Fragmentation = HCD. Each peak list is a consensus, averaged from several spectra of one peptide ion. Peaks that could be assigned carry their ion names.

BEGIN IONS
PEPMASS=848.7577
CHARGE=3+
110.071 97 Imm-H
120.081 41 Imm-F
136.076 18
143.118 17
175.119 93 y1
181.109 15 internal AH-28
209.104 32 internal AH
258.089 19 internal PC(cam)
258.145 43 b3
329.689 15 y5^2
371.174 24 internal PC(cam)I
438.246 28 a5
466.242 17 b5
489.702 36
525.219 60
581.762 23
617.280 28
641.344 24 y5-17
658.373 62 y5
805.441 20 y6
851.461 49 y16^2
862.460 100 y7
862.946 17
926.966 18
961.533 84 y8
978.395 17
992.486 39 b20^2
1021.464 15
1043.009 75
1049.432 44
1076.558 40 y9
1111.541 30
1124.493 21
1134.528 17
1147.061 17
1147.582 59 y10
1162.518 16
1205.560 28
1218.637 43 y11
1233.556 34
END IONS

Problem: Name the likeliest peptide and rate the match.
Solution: SGIAHTM(ox)EEALAVAADVGFPC(cam)IIR
Probability: 99%
Also possible: n/a

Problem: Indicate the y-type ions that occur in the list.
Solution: y1, y5, y6, y7, y8, y9, y10, y11 and y16.

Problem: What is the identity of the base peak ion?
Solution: The m/z 862.460 peak is y7, meaning the last 7 residues (GFPCIIR), charge 1+.